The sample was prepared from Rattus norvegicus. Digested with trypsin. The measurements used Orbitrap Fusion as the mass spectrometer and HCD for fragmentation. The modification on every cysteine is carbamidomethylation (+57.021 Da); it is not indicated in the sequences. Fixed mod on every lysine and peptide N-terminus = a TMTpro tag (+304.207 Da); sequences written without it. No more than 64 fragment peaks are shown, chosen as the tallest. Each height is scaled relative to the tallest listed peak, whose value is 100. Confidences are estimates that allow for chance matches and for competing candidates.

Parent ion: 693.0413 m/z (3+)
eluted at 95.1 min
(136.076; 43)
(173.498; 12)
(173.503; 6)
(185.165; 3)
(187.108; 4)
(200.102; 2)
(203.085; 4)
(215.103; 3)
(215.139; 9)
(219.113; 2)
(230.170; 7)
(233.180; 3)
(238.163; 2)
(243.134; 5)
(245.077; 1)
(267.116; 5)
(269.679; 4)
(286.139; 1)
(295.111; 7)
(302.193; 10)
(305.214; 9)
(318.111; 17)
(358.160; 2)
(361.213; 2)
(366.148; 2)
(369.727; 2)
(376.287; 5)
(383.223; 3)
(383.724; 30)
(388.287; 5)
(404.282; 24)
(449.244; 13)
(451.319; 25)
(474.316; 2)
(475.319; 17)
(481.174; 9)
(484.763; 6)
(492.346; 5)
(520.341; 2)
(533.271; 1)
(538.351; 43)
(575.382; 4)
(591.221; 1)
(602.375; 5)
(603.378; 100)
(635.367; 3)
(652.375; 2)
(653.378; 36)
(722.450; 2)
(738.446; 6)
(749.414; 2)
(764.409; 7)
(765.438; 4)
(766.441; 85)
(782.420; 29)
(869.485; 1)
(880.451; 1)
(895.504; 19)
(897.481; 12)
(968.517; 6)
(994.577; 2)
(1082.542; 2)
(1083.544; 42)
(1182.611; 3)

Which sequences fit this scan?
{"VAQYMADVLEDSK": 0.99}

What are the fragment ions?
mz,ion
136.076,imm(Y)
187.108,internal-DV-CO
200.102,internal-AQ
203.085,internal-MA
215.103,internal-DV
215.139,internal-LE-CO
243.134,internal-LE
245.077,internal-ED
267.116,internal-YM-CO
269.679,y2^2+
286.139,internal-ADV
295.111,internal-YM
305.214,tag ion
318.111,internal-MAD
358.160,internal-LED
366.148,internal-YMA
376.287,a1
404.282,b1
451.319,y1
475.319,b2
481.174,internal-YMAD
520.341,y2-H2O
538.351,y2
575.382,a3
603.378,b3
635.367,y3-H2O
653.378,y3
738.446,a4
749.414,b4-NH3
764.409,y4-H2O
766.441,b4
782.420,y4
869.485,a5
880.451,b5-NH3
895.504,y5
897.481,b5
968.517,b6
994.577,y6
1083.544,b7
1182.611,b8